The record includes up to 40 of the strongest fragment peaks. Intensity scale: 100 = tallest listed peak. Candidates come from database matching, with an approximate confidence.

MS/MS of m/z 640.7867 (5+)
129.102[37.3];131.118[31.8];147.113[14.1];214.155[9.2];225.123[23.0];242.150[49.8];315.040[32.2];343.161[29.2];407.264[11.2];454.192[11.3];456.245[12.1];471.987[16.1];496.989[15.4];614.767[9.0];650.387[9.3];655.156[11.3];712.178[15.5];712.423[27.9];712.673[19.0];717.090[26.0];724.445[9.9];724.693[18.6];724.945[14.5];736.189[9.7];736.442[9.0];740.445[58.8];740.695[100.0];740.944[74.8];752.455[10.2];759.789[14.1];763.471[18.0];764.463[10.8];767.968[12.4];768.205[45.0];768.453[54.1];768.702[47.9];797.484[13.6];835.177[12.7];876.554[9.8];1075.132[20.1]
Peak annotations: [(129.102, "y1-H2O"), (147.113, "y1"), (214.155, "a2"), (225.123, "b2-NH3"), (242.150, "b2"), (343.161, "int. LND"), (407.264, "y3"), (456.245, "int. LNDL"), (650.387, "y5"), (717.090, "y17^3"), (759.789, "y18^3"), (763.471, "y6"), (797.484, "y19^3"), (835.177, "y20^3"), (876.554, "y7"), (1075.132, "y17^2")]
Best candidate: LQLNDLLIKPVQRIM(+15.99)KYQLLLKDFLK
Assignment confidence: highly likely, 90%
Formula: C150H255N37O37S
Theoretical neutral mass: 3198.8930 Da
Precursor mass error: +1.3 ppm
Explained intensity: 32%
Protein match: Rho guanine nucleotide exchange factor 25 (ARHGEF25, Q86VW2)
Residues: 282-307
Observed mass: 3198.897 Da
Residues the ladder does not order: L1-Q2, L3-L6, P10-L19, K22-D23, F24-L25

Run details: The sample originates from Homo sapiens. For digestion, trypsin was used. Precursors were fragmented using HCD.